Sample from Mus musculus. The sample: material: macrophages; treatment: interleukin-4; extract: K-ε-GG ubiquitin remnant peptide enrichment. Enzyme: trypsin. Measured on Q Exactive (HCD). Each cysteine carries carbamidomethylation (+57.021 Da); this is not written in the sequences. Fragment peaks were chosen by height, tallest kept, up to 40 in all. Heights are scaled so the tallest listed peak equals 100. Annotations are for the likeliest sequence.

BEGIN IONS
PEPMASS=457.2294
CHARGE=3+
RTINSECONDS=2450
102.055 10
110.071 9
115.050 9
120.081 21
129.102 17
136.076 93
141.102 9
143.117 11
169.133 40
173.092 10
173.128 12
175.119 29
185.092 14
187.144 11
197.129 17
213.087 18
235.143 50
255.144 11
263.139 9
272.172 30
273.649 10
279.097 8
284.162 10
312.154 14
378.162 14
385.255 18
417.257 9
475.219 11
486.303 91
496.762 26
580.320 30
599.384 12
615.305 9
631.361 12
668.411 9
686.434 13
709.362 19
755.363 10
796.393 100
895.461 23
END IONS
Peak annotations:
m/z 175.119: y1 +R
m/z 417.257: y2 +K(+114.04)
m/z 580.320: y3 +Y
m/z 709.362: y4 +E
m/z 796.393: y5 +S
m/z 895.461: y6 +V
m/z 496.762: y7 2+ +P
m/z 263.139: b2 +VY
m/z 378.162: b3 +D
m/z 475.219: b4 +P
m/z 235.143: a2
m/z 169.133: internal-PV-CO
m/z 185.092: internal-DP-CO
m/z 197.129: internal-PV
m/z 213.087: internal-DP
m/z 279.097: internal-YD
m/z 284.162: internal-PVS
m/z 312.154: internal-DPV
m/z 102.055: immonium E
m/z 136.076: immonium Y
Proposed peptide: VYDPVSEYK(+114.04)R
Confidence: firm
Modified residues: a diglycine remnant of ubiquitin on K9
Calculated mass: 1368.6674 Da
Share of listed intensity explained: 62%
Bonds covered: 8 of 9
Protein: Phosphatidylinositol-3-phosphate phosphatase MTMR1 (Mtmr1, Q9Z2C4)